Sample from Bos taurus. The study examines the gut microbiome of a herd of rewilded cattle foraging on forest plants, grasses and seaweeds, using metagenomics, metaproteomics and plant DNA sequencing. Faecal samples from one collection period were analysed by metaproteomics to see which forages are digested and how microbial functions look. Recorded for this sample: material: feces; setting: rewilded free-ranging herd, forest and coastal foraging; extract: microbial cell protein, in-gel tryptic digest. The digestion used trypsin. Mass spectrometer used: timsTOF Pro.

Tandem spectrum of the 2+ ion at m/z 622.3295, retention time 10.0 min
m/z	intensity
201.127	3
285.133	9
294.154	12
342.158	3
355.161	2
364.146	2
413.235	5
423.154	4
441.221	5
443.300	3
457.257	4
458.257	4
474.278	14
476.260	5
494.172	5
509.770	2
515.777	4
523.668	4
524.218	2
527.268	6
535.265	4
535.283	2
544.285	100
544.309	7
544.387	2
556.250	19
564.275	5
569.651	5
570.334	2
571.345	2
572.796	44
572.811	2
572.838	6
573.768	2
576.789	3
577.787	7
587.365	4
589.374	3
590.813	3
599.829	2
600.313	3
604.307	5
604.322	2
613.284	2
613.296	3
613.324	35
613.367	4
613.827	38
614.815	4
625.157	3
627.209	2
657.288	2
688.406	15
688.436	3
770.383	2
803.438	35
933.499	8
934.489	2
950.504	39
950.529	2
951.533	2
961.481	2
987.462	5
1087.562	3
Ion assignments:
ion	m/z
y8^2	544.285
y9^2	572.796
y7	950.504
precursor-17^2	613.827
precursor-18^2	613.324
y6	803.438
b5	556.250
y5	688.406
y3	474.278
b3	294.154
internal-HF	285.133
b4	441.221
y9-17^2	564.275
y4	587.365
y3-17	457.257
y8	1087.562
internal-GHF	342.158
b6	657.288
b7	770.383
b9^2	535.283
y4-17	570.334
Ranking: {"VGHFDTLNK[Carbamidomethyl]R": "70%"}